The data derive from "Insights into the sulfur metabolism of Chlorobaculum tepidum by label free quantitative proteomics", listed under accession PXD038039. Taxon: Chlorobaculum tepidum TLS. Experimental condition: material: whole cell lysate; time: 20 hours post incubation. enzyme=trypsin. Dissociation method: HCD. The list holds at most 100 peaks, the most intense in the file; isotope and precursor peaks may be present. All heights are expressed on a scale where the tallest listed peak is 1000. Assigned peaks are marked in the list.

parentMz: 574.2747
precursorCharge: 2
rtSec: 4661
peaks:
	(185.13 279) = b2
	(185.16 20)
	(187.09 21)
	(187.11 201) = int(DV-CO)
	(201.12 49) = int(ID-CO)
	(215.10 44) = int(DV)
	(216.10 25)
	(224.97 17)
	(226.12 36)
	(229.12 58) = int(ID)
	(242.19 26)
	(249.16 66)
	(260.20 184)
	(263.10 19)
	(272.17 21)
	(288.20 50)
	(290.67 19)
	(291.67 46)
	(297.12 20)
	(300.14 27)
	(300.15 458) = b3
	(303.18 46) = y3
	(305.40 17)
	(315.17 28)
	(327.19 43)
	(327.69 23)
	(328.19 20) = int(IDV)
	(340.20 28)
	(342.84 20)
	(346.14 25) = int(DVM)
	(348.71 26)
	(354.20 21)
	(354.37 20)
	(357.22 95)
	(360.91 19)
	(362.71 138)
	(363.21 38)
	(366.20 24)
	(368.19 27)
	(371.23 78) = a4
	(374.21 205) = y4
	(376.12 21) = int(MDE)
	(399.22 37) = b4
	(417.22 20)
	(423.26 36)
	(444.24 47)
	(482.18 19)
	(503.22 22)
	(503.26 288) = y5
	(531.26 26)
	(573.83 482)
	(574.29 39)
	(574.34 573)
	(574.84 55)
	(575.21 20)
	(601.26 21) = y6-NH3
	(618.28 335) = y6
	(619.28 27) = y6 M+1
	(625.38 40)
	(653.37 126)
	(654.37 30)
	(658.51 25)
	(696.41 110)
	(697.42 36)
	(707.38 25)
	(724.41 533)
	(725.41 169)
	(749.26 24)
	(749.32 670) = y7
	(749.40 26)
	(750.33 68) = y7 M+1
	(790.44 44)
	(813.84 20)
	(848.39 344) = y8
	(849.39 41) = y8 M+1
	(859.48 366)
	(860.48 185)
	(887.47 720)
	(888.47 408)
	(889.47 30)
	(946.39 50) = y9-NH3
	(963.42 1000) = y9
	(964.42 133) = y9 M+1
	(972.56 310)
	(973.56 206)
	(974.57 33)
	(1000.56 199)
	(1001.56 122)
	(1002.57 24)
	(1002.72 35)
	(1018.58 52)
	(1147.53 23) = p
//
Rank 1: AIDVMDEAGAR
Confidence in the match: 99%
Precursor mass error: +0.8 ppm
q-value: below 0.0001
Protein's organism: Chlorobaculum tepidum